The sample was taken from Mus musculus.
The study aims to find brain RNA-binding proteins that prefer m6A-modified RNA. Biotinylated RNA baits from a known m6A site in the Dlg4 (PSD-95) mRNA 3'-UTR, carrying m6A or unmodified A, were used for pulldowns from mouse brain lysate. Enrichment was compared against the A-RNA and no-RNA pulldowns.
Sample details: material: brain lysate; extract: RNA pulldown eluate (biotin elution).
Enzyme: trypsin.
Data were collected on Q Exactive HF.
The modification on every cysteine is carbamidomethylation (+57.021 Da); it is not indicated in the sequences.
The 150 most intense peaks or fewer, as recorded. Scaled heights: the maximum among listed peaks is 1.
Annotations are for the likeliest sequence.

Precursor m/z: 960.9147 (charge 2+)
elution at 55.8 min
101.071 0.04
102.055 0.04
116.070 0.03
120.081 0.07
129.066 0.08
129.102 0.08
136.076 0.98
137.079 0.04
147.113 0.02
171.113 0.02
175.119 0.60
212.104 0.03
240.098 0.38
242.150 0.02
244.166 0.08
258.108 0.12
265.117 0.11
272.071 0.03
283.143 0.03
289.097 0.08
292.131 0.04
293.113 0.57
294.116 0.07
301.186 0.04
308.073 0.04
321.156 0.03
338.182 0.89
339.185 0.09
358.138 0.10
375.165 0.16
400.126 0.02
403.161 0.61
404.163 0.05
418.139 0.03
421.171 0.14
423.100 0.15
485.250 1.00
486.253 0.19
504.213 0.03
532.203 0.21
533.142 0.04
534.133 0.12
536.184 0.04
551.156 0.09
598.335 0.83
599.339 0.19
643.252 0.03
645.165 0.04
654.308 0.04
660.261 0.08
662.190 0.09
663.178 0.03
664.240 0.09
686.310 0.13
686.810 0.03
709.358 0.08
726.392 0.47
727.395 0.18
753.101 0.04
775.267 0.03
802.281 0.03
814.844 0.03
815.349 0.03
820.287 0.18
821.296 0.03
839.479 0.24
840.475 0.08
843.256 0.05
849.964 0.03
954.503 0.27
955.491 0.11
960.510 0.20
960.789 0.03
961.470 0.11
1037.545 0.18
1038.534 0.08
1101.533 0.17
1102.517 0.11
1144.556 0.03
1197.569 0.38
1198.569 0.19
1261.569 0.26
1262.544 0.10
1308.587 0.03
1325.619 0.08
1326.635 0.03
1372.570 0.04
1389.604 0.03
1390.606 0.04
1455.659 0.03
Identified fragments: 175.119: y1 +R; 338.182: y2 +Y; 485.250: y3 +F; 598.335: y4 +L; 726.392: y5 +Q; 839.479: y6 +L; 954.503: y7 +D; 1101.533: y8 +M[+15.9949]; 1261.569: y9 +C; 240.098: b2 +[-17.0265]-QQ; 403.161: b3 +Y; 532.203: b4 +E; 660.261: b5 +Q; 820.287: b6 +C; 321.156: y2-NH3; 1037.545: y8-CH4SO; 1197.569: y9-CH4SO; 686.310: y10-H2O^2; 802.281: b6-H2O; 212.104: a2; 375.165: a3; 242.150: int(LQ); 258.108: int(EQ); 265.117: int(YE-CO); 289.097: int(QC); 292.131: int(QY); 293.113: int(YE); 308.073: int(CM[+15.9949]); 400.126: int(EQC-H2O); 418.139: int(EQC); 421.171: int(QYE); 423.100: int(CM[+15.9949]D); 504.213: int(M[+15.9949]DLQ); 536.184: int(CM[+15.9949]DL); 551.156: int(QCM[+15.9949]D); 101.071: immonium Q; 102.055: immonium E; 120.081: immonium F; 136.076: immonium Y; 137.079: immonium Y+i; 294.116: int(YE)+i; 339.185: y2+i; 404.163: b3+i; 486.253: y3+i; 599.339: y4+i; 686.810: y10-H2O^2+i; 727.395: y5+i; 821.296: b6+i; 840.475: y6+i; 1198.569: y9-CH4SO+i
Peptide matches:
  [-17.0265]-QQYEQCM[+15.9949]DLQLFYR: almost certain, 99%
PTMs: cyclisation to pyroglutamate on the N-terminus and oxidation on M7; Mass error: -1.8 ppm; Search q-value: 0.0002; Protein match: Spectrin alpha chain, non-erythrocytic 1 (Sptan1, P16546); Protein positions: 461-474; Taxon: Mus musculus; Neutral mass: 1919.815 Da; Order taken from the database: Q1-Q2